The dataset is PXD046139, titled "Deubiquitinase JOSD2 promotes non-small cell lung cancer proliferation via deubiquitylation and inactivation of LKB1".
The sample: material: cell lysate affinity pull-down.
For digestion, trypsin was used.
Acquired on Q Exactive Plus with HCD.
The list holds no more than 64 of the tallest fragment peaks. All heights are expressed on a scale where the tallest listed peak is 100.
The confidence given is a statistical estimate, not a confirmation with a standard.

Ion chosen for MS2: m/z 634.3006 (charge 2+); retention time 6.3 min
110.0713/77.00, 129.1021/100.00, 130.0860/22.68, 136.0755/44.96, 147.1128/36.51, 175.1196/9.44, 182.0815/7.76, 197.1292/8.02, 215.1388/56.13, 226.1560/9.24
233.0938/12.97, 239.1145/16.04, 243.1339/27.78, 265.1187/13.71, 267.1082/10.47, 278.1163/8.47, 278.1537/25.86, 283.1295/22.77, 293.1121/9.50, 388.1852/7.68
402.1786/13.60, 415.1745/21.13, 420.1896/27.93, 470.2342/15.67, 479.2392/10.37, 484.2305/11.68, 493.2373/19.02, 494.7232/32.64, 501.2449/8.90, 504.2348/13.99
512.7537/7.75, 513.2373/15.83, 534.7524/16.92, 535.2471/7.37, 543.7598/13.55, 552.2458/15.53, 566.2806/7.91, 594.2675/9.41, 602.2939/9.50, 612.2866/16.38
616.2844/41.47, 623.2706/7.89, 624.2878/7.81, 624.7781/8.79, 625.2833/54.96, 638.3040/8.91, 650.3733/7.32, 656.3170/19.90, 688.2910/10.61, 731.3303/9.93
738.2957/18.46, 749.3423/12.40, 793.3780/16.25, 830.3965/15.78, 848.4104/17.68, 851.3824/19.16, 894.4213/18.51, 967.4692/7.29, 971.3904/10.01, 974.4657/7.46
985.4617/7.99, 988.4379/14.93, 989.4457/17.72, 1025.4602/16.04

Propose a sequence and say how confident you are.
{"ELMTHHVHTY": "near certain"}

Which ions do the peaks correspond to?
110.0713 imm. H | 136.0755 imm. Y | 182.0815 y1+ | 215.1388 a2+ | 233.0938 int MT | 239.1145 int TH | 243.1339 b2+ | 265.1187 y2-H2O+ | 283.1295 y2+ | 388.1852 y6-H2O++ | 402.1786 y3-H2O+ | 420.1896 y3+ | 484.2305 b8-H2O++ | 493.2373 b8++ | 501.2449 y4-H2O+ | 504.2348 y8-H2O++ | 513.2373 y8++ | 534.7524 b9-H2O++ | 543.7598 b9++ | 594.2675 b5-H2O+ | 612.2866 b5+ | 625.2833 prec-H2O++ | 638.3040 y5-H2O+ | 656.3170 y5+ | 731.3303 b6-H2O+ | 749.3423 b6+ | 793.3780 y6+ | 830.3965 b7-H2O+ | 848.4104 b7+ | 894.4213 y7+ | 967.4692 b8-H2O+ | 985.4617 b8+ | 1025.4602 y8+

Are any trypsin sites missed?
No missed cleavages.

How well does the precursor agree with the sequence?
Against the calculated m/z of 634.2980, the error is +4.0 ppm.